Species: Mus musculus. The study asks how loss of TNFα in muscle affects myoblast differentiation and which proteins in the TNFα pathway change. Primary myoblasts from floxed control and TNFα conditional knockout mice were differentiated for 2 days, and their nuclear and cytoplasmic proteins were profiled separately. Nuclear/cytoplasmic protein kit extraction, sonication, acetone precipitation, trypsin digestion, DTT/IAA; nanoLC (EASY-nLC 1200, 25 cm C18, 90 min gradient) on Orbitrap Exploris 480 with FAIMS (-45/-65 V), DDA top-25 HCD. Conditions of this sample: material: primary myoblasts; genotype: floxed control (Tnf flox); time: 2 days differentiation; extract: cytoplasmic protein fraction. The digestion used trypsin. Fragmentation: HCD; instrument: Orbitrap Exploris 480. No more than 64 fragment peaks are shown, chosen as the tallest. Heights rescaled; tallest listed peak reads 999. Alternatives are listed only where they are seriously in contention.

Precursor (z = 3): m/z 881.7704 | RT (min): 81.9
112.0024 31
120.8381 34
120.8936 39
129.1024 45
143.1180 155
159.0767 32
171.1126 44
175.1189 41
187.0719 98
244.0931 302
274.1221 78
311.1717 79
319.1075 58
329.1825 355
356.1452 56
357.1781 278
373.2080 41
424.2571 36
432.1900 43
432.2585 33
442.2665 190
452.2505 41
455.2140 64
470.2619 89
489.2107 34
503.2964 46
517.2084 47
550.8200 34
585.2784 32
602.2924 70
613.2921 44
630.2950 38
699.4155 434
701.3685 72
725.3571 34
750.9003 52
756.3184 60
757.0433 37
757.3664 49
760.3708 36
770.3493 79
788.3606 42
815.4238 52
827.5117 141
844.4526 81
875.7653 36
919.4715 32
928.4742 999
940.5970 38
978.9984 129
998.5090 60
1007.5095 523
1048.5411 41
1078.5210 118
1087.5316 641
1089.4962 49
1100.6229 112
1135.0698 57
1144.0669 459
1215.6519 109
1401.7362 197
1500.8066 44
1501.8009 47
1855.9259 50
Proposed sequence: GEGILC(+57.02)GTPEEVWDC(+57.02)IKPVASGLR
How sure: 0.99
Modifications: carbamidomethylation on C6 and carbamidomethylation on C15 | Chemical formula: C114H183N31O37S2 | Mass error: +2.3 ppm | Share of listed intensity explained: 89% | Bond coverage: 18 of 23 | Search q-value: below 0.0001 | Protein match: StAR-related lipid transfer protein 5 (Stard5, Q9EPQ7) | Protein positions: 53-76 | Observed mass: 2642.289 Da
Peak labels:
* 143.1180 = internal-GI-CO
* 159.0767 = a2+
* 171.1126 = internal-GI
* 175.1189 = y1+
* 187.0719 = b2+
* 244.0931 = b3+
* 274.1221 = internal-LC(+57.02)
* 319.1075 = internal-C(+57.02)GT
* 329.1825 = a4+
* 356.1452 = internal-PEE
* 357.1781 = b4+
* 432.1900 = internal-LC(+57.02)GT
* 432.2585 = y4+
* 442.2665 = a5+
* 452.2505 = b5-H2O+
* 455.2140 = internal-PEEV
* 470.2619 = b5+
* 503.2964 = y5+
* 550.8200 = y10++
* 630.2950 = b6+
* 699.4155 = y7+
* 701.3685 = y12++
* 750.9003 = y13++
* 756.3184 = internal-PEEVWD
* 760.3708 = a8+
* 770.3493 = b8-H2O+
* 788.3606 = b8+
* 815.4238 = y14++
* 827.5117 = y8+
* 875.7653 = precursor-H2O+++
* 919.4715 = y16-H2O++
* 928.4742 = y16++
* 940.5970 = y9+
* 978.9984 = y17++
* 998.5090 = y18-H2O++
* 1007.5095 = y18++
* 1078.5210 = y19-H2O++
* 1087.5316 = y19++
* 1100.6229 = y10+
* 1135.0698 = y20-H2O++
* 1144.0669 = y20++
* 1215.6519 = y11+
* 1401.7362 = y12+
* 1500.8066 = y13+
* 1501.8009 = y13+ isotope
* 1855.9259 = y16+